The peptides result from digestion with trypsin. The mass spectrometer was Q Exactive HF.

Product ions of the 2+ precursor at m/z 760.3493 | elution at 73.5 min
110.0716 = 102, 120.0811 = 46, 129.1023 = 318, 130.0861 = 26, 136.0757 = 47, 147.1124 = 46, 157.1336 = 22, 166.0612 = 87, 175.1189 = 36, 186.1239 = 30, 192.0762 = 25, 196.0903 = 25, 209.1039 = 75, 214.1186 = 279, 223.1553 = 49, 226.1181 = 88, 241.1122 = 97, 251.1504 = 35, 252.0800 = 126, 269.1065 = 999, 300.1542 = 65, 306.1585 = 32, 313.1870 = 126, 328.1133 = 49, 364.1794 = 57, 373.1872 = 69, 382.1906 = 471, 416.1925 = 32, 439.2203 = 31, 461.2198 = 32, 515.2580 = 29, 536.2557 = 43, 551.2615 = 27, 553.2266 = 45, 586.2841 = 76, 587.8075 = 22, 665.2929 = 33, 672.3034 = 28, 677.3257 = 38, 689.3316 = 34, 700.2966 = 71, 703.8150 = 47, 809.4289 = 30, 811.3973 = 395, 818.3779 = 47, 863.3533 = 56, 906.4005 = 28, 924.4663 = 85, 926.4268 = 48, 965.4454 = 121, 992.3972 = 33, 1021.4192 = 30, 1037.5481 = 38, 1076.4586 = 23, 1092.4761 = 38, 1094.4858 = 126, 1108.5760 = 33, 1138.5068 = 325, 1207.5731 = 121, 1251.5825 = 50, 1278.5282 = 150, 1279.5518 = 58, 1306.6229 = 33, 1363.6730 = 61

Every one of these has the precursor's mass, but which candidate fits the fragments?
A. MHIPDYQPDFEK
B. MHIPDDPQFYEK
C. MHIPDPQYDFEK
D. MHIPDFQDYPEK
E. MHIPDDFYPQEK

MHIPDDPQFYEK, listed as B.

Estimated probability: 0.99
Peak annotations:
- 110.0716: H immonium
- 120.0811: F immonium
- 129.1023: y1-H2O
- 130.0861: y1-NH3
- 136.0757: Y immonium
- 147.1124: y1
- 223.1553: internal HI-CO
- 226.1181: internal PQ
- 241.1122: a2
- 251.1504: internal HI
- 269.1065: b2
- 328.1133: internal PDD
- 364.1794: b3-H2O
- 373.1872: internal PQF
- 382.1906: b3
- 439.2203: y3
- 553.2266: internal PDDPQ
- 586.2841: y4
- 665.2929: internal PQFYE
- 700.2966: internal PDDPQF
- 811.3973: y6
- 926.4268: y7
- 1138.5068: y9
- 1251.5825: y10